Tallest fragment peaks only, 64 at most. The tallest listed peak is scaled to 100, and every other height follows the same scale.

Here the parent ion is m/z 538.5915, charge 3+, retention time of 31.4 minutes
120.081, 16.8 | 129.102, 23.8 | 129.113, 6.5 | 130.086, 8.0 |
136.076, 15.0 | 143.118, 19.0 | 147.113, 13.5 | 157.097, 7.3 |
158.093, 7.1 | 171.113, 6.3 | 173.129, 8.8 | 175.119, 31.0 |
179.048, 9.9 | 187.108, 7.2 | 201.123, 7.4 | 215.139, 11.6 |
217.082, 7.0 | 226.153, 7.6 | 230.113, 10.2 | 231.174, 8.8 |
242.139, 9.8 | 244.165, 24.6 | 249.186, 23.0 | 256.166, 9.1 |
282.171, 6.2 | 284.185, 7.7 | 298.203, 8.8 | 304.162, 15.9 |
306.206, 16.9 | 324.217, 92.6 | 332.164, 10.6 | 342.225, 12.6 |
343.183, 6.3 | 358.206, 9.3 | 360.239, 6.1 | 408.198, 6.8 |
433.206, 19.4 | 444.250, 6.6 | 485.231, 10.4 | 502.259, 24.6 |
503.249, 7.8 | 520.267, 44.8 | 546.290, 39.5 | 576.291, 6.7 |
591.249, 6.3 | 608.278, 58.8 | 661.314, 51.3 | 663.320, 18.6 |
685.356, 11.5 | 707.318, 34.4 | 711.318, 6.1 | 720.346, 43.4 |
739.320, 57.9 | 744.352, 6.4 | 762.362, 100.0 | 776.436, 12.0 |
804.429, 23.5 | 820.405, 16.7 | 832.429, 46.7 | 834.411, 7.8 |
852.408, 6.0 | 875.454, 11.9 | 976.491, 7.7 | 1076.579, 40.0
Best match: NK(+27.99)HEAMITDLEER, 90%
Theoretical neutral mass: 1612.7515 Da; Mass error: +0.7 ppm; Protein: Myosin-9 (MYH9, P35579); Protein positions: 1023-1035; Organism: Homo sapiens; Measured neutral mass: 1612.753 Da
Matched peaks: 129.113 = Imm-R; 136.076 = b2^2; 158.093 = y1-NH3; 175.119 = y1; 304.162 = y2; 408.198 = b3; 433.206 = y3; 546.290 = y4; 591.249 = b5-NH3; 608.278 = b5; 661.314 = y5; 663.320 = y11-H2O^2; 711.318 = b12-H2O^2; 739.320 = b6; 744.352 = y6-H2O; 762.362 = y6; 852.408 = b7; 875.454 = y7

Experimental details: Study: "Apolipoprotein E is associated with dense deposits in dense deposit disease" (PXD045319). Material from Homo sapiens was analysed. Experimental condition: material: laser-microdissected glomeruli (FFPE kidney biopsy). The protein sample was treated with trypsin for digestion.